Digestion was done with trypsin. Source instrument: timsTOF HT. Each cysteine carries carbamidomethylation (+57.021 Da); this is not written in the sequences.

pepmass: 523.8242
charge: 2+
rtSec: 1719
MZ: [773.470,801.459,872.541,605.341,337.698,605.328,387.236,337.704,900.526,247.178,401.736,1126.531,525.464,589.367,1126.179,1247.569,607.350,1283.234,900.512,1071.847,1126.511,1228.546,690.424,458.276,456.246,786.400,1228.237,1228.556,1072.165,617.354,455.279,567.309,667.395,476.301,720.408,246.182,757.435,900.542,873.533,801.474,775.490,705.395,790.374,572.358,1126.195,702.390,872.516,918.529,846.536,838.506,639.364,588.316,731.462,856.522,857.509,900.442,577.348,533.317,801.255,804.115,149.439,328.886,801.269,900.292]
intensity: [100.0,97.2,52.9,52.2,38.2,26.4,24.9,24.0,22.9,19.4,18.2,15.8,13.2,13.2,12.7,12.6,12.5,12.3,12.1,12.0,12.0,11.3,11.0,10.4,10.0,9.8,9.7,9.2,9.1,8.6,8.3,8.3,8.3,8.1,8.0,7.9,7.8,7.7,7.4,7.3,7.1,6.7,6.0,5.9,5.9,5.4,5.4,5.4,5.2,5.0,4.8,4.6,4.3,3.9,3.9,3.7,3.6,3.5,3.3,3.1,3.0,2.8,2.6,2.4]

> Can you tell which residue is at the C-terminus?
Lysine, K.

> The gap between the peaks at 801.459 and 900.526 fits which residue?
The gap equals 99.067 and corresponds to valine (V), which has a residue mass of 99.068.

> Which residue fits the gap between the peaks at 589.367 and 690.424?
The gap equals 101.057 and corresponds to threonine (T), which has a residue mass of 101.048.

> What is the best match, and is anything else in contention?
TVRTFPVVK, 99%

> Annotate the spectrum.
{"y(2)": 246.18, "y(5)": 589.37, "y(6)": 690.42, "y(7)": 846.54, "b(4)": 458.28, "b(5)": 605.34, "b(6)": 702.39, "b(7)": 801.46, "b(8)": 900.53, "b(5)-NH3": 588.32, "a(5)": 577.35, "a(7)": 773.47, "a(8)": 872.54}